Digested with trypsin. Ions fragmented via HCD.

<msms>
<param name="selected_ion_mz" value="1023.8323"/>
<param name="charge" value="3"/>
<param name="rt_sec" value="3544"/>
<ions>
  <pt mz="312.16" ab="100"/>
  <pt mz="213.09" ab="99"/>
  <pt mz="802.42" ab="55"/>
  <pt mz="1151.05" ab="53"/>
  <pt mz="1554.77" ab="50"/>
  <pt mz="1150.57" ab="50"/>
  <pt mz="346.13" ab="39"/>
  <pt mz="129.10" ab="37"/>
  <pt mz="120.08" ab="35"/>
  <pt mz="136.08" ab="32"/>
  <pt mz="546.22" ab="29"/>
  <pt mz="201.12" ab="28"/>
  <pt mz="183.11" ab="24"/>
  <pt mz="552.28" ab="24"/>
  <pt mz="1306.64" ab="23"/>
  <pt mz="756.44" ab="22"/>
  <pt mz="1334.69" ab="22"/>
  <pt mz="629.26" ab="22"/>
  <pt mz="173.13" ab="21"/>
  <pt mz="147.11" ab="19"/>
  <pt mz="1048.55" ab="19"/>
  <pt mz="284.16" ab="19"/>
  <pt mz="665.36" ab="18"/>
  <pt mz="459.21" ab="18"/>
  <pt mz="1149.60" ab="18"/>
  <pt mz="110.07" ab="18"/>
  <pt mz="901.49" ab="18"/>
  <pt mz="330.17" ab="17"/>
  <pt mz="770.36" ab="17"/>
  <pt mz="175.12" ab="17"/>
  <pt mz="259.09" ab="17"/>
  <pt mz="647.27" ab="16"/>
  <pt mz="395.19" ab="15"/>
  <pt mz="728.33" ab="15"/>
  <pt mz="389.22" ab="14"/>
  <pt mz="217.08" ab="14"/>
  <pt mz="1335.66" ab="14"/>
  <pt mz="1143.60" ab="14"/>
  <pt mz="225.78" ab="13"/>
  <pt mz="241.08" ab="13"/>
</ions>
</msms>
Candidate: LSEEPDVPDFGETVGYNATFVHLYNAGK
Posterior probability: 90%
Formula: C139H201N33O46
Calculated monoisotopic mass: 3068.4403 Da
Observed mass: 3068.475 Da
Order not fixed by the main ion series: L1-S2, P5-V7, P8-V14, G15-Y16, N17-A18, N25-G27
Peaks accounted for:
312.16  b3-18
213.09  internal-PD
802.42  y7
1554.77  y14
1150.57  y21(2+)
346.13  internal-SEE
129.10  y1-18
120.08  immonium F
136.08  immonium Y
546.22  internal-PDFGE
201.12  b2
183.11  b2-18
552.28  y5
1334.69  y12
173.13  a2
147.11  y1
1048.55  y9
665.36  y6
459.21  b4
1149.60  y10
110.07  immonium H
901.49  y8
330.17  b3
770.36  b7
259.09  internal-EE
389.22  y4
217.08  internal-SE
241.08  internal-EE-18